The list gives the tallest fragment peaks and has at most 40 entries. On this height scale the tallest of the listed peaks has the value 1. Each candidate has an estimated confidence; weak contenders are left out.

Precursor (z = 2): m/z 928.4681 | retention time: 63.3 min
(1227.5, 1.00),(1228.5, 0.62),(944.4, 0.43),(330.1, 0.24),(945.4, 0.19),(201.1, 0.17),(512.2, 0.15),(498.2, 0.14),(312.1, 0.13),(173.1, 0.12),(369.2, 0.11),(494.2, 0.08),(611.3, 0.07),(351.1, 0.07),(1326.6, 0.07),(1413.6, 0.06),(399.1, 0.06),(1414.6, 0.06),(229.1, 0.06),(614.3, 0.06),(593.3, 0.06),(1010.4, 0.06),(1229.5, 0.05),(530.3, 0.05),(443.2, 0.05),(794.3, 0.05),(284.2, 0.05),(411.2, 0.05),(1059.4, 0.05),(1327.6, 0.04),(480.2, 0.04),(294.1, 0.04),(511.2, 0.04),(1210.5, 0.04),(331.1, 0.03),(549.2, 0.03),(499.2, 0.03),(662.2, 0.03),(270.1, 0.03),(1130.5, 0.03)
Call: TVELSVPADPANLDSEAK
Conf.: 99%
Molecular formula: C79H130N20O31; Measured neutral mass: 1854.922 Da; Order not fixed by the main ion series: T1-V2, P10-N12, D14-K18
Assignments:
  173.1 a2+
  201.1 b2+
  312.1 b3-H2O+
  330.1 b3+
  443.2 b4+
  512.2 b5-H2O+
  549.2 y5+
  611.3 b6-H2O+
  614.3 y12++
  662.2 y6+
  944.4 y9+
  945.4 y9+ isotope
  1059.4 y10+
  1130.5 y11+
  1210.5 y12-NH3+
  1227.5 y12+
  1228.5 y12+ isotope
  1326.6 y13+
  1327.6 y13+ isotope
  1413.6 y14+
  1414.6 y14+ isotope

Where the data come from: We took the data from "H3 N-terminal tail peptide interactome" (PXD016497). Sample: Xenopus laevis. Recorded for this sample: material: egg extract; extract: biotinylated H3.3 N-terminal tail peptide pull-down, streptavidin beads. Proteolysis was carried out with trypsin. Tandem mass spectra were obtained on Orbitrap Fusion by means of HCD fragmentation. The fragment scans are low resolution (about ±0.5 m/z).